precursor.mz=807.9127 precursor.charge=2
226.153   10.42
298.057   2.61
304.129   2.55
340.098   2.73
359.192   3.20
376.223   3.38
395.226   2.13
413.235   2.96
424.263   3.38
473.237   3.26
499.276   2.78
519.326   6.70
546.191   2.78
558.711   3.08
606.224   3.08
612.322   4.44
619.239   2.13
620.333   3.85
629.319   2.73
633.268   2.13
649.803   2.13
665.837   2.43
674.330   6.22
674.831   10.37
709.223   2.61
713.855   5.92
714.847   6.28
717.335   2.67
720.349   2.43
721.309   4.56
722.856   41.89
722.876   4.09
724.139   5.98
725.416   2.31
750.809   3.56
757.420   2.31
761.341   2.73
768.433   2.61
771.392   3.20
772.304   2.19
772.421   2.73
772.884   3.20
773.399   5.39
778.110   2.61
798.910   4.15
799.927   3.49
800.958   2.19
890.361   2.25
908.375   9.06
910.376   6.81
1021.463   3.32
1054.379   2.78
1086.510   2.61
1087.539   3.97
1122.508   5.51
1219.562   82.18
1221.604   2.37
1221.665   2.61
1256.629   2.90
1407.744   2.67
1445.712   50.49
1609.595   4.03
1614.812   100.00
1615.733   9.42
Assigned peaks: y3 +PDK 359.19; y4 +N 473.24; y5 +C[+57.0215] 633.27; y8 +TSS 908.38; y9 +I 1021.46; y10 +T 1122.51; y11 +P 1219.56; y12(2+) +K 674.33; y13(2+) +P 722.86; b12 1256.63; y8-H2O 890.36; y13-H2O(2+) 713.86; precursor-H2O(2+) 798.91; precursor 1614.81
Top hit: AVPKPTITSSC[+57.0215]NPDK
Match probability: 99%
Share of listed intensity explained: 54%; Backbone bonds with an ion: 9 of 14; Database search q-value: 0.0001; Precursor neutral mass: 1613.811 Da; Order not fixed by the main ion series: A1-V2, T8-S10, P13-K15

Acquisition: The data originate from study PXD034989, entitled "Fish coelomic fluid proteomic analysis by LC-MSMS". Peptides were produced with trypsin as the protease. The instrument in this experiment was timsTOF Pro.